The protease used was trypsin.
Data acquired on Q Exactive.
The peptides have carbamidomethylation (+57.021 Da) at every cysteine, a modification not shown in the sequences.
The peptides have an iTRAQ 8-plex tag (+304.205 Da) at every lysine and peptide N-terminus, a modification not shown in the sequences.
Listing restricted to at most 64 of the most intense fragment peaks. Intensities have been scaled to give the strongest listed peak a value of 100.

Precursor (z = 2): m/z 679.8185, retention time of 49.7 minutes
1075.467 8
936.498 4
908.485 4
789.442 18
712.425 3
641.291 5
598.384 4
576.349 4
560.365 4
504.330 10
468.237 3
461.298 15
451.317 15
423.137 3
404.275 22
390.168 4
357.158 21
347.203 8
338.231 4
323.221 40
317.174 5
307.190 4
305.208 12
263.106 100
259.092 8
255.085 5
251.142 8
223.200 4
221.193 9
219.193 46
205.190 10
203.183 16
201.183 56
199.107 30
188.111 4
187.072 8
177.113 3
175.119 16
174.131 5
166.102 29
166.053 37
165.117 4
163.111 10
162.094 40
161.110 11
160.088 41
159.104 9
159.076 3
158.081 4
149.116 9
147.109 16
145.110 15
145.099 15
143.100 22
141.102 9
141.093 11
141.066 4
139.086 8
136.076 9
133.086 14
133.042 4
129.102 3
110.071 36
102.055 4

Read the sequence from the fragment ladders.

The precursor m/z of 679.8185 at charge 2+ translates to a neutral mass of 1357.622 Da.

y ladder as read from the C-terminus, with water plus a proton (19.018) as the base:
y1 166.053: +147.035 = M(+15.99)
y2 263.106: +97.053 = P
y3 423.137: +160.031 = C(+57.02)
Remainder from the last y ion to MH+: 935.49 = a gap that this step does not resolve

b-ion ladder, read starting at the N-terminus, from a single proton (1.007):
b1 404.275: +403.268 = V with the terminal +304.21
b2 461.298: +57.023 = G
b3 560.365: +99.067 = V
b5 789.442: +229.077 = a gap consistent with D + N
b6 936.498: +147.056 = F
Step from the last b ion to MH+ less water: 404.12 = a gap that this step does not resolve

Reading, N- to C-terminus: VGV<gap 229.077>FCPM[Oxidation] (unresolved stretches are given as masses).

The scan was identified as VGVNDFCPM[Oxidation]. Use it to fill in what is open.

The gap of 229.077 is ND, calculated 229.070.
Calculated mass 1357.631 Da; observed 1357.622 Da.

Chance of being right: 95%
Fragment ions: 102.06 is y1-CH4SO | 133.04 is C(cam) immonium | 166.05 is y1 | 199.11 is y2-CH4SO | 263.11 is y2 | 305.21 is intact tag | 404.28 is b1 | 423.14 is y3 | 461.30 is b2 | 560.37 is b3 | 789.44 is b5 | 936.50 is b6